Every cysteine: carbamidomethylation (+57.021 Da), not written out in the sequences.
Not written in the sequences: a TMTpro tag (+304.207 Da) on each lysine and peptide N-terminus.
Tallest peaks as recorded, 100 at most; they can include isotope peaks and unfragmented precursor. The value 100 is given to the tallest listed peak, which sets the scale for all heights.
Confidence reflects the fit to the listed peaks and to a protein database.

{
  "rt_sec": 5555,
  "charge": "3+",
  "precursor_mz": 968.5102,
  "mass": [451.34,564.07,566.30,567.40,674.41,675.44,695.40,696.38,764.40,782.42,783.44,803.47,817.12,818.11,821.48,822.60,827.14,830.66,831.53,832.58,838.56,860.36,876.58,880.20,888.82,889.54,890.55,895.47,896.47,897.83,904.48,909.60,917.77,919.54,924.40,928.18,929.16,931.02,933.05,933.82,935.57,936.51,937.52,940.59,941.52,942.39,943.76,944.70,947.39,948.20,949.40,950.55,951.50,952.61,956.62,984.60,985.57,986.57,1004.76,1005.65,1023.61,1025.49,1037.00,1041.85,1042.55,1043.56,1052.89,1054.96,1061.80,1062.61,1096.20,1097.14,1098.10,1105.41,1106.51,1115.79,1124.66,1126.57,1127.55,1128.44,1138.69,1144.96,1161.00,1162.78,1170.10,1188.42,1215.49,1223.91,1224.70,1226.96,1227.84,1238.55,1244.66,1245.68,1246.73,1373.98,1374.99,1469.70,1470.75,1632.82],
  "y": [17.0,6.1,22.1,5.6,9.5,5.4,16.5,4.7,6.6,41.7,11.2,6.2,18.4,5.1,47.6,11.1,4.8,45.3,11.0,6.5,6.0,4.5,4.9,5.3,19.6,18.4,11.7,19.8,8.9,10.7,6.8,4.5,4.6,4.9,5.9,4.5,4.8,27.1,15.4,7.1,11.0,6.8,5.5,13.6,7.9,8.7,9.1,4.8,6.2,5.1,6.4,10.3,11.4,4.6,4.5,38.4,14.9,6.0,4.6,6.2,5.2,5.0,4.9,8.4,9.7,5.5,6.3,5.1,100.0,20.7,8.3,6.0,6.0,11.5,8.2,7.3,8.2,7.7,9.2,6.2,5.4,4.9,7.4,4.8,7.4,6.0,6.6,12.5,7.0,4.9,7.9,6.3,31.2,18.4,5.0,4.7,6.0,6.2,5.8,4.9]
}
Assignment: NVGVFYPYPQYFTQLSEDK 0.99
Precursor mass error: +1.7 ppm
Explained intensity: 53%
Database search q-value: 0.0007
Organism: Homo sapiens
Measured neutral mass: 2902.509 Da
Cleavage: one end was not made by the enzyme
Fragment assignments:
- 451.34: y1
- 566.30: y2
- 567.40: y2 13C
- 674.41: b4
- 675.44: b4 13C
- 695.40: y3
- 696.38: y3 13C
- 764.40: y4-H2O
- 782.42: y4
- 783.44: y4 13C
- 803.47: b5-H2O
- 817.12: b11++
- 821.48: b5
- 822.60: b5 13C
- 830.66: y11++
- 895.47: y5
- 896.47: y5 13C
- 951.50: y13-H2O++
- 984.60: b6
- 985.57: b6 13C
- 1023.61: y6
- 1041.85: y14++
- 1061.80: b15++
- 1096.20: b16-H2O++
- 1105.41: b16++
- 1115.79: y15++
- 1124.66: y7
- 1244.66: b8
- 1245.68: b8 13C
- 1469.70: b10
- 1470.75: b10 13C
- 1632.82: b11

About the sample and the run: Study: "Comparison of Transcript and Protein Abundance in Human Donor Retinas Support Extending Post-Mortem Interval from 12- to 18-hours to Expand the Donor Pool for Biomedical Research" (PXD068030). The sample was sourced from Homo sapiens. The protein sample was treated with trypsin for digestion. For these measurements the instrument was Orbitrap Eclipse and fragmentation was done by CID. Fragment m/z values are accurate only to about 0.5.